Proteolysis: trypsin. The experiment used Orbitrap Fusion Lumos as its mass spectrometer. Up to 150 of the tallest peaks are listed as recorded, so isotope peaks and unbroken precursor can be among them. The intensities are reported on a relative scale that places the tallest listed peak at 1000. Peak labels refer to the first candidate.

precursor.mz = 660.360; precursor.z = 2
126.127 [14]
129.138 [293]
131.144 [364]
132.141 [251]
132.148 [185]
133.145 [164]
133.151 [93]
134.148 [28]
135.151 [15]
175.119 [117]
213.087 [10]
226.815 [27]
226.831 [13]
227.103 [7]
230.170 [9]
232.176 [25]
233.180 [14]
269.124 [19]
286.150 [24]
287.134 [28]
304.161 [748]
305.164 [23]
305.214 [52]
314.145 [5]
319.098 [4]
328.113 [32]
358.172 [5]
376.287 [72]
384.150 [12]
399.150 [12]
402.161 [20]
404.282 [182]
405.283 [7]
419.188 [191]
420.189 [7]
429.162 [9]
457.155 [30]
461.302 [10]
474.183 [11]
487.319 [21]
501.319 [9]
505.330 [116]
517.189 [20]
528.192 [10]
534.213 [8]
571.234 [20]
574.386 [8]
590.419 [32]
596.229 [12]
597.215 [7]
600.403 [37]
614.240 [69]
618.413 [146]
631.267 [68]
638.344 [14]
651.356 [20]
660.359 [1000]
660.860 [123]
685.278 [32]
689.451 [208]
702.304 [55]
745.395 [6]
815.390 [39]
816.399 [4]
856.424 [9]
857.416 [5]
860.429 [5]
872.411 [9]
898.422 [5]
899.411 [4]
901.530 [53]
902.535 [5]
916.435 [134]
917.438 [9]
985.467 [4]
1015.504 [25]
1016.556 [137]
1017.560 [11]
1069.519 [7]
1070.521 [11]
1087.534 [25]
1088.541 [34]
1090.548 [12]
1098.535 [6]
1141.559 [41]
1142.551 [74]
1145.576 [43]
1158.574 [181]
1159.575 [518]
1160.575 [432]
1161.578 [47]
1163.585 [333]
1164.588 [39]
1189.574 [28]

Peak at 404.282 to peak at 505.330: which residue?
It works out to 101.048, which fits threonine (T) (residue mass 101.048).

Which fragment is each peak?
126.127 is reporter ion; 129.138 is reporter ion; 131.144 is reporter ion; 132.141 is reporter ion; 132.148 is reporter ion; 133.145 is reporter ion; 133.151 is reporter ion; 134.148 is reporter ion; 135.151 is reporter ion; 175.119 is y1; 213.087 is PD internal; 286.150 is y2-H2O; 287.134 is y2-NH3; 304.161 is y2; 305.164 is y2 isotope; 305.214 is cleaved tag; 328.113 is PDD internal; 376.287 is a1; 399.150 is APDD internal; 402.161 is y3-NH3; 404.282 is b1; 405.283 is b1 isotope; 419.188 is y3; 420.189 is y3 isotope; 457.155 is PDDE internal; 487.319 is b2-H2O; 505.330 is b2; 517.189 is y4-NH3; 534.213 is y4; 590.419 is a3; 600.403 is b3-H2O; 614.240 is y5-NH3; 618.413 is b3; 631.267 is y5; 651.356 is precursor-H2O 2+; 660.359 is precursor 2+; 660.860 is precursor 2+ isotope; 685.278 is y6-NH3; 689.451 is b4; 702.304 is y6; 815.390 is y7; 816.399 is y7 isotope; 898.422 is y8-H2O; 899.411 is y8-NH3; 901.530 is b6; 902.535 is b6 isotope; 916.435 is y8; 917.438 is y8 isotope; 1016.556 is b7; 1017.560 is b7 isotope

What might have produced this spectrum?
#1 [+304.2071]-VTIAPDDER [99%]

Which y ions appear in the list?
y1, y2, y3, y4, y5, y6, y7 and y8.

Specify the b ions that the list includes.
b1, b2, b3, b4, b6 and b7.